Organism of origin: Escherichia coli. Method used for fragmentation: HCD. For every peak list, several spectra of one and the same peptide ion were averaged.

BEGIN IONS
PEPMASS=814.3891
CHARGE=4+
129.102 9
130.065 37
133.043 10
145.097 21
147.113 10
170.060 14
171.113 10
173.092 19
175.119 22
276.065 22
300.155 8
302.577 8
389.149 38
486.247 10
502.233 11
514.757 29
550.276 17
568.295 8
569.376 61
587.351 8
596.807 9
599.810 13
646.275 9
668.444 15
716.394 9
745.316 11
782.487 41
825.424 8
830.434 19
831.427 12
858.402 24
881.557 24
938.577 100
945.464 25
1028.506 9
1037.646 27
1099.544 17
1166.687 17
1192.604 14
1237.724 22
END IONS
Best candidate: GFKEAEAKELAGWM[+15.9949]CDVLDSINDEAVIER [0.50]; GFKEAEAKELAGW[+15.9949]MCDVLDSINDEAVIER [0.10]
Interpreted peaks under the best match: 175.119 = y1, 587.351 = y5, 716.394 = y6, 831.427 = y7, 945.464 = y8